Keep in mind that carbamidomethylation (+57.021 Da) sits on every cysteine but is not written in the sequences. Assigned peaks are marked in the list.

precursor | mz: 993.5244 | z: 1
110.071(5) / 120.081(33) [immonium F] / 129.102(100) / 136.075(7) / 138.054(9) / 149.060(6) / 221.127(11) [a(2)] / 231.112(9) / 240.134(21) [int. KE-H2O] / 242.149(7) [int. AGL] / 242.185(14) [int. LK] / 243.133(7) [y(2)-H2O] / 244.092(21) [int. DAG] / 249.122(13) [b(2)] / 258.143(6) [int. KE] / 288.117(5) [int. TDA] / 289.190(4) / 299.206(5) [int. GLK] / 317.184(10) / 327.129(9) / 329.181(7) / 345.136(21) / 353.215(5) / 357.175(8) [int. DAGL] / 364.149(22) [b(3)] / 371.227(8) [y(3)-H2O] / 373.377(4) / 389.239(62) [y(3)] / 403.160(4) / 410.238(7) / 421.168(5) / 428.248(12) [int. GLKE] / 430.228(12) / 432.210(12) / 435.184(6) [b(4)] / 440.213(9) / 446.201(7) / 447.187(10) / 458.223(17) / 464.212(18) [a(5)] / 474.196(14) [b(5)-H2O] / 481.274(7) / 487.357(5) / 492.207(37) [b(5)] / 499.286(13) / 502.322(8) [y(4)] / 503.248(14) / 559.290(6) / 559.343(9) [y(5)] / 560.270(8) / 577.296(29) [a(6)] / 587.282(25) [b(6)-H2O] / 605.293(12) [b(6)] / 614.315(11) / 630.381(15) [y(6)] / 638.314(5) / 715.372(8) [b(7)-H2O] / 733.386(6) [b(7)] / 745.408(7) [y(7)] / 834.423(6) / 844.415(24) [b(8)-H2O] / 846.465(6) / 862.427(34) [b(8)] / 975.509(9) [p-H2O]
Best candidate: FTDAGLKEL, very strong
Elemental formula: C45H72N10O15
Monoisotopic mass: 992.5179 Da
Mass error: -0.7 ppm
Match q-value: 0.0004
Protein: eIF5-mimic protein 1 (BZW2, Q9Y6E2)
Location: 234-242
Observed mass: 992.517 Da
Order not fixed by the main ion series: F1-T2

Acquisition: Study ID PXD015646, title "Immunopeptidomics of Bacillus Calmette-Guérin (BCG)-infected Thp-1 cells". The sample: organism: Homo sapiens infected with Mycobacterium bovis BCG; strain: THP-1; material: macrophage-like cells (PMA-differentiated); treatment: infection with BCG-GFP; extract: HLA class I-bound peptides (W6/32 immunoprecipitation); fraction: pooled odd HPLC fractions. Proteolytic digestion was not part of the sample preparation. Instrument = Orbitrap Fusion Lumos.